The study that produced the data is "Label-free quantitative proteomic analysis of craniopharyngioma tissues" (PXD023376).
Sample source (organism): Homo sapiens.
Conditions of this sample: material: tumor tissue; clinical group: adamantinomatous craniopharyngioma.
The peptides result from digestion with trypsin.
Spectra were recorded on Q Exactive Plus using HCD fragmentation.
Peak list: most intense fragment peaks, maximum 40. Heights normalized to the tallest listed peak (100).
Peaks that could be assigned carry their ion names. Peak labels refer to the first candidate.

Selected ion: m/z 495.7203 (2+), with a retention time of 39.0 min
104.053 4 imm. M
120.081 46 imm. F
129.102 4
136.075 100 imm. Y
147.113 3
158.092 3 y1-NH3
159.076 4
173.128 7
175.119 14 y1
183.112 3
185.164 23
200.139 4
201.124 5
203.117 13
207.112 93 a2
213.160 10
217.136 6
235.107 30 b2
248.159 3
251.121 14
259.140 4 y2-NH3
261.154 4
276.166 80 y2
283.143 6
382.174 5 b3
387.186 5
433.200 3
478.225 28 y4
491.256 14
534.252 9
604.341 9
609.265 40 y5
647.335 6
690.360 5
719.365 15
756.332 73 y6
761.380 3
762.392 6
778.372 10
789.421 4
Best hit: AYFMSDTR (prob. 0.99)
Matched intensity: 72% | From protein: Secretogranin-1 (CHGB, P05060) | Protein positions: 428-435 | Organism: Homo sapiens | Precursor neutral mass: 989.426 Da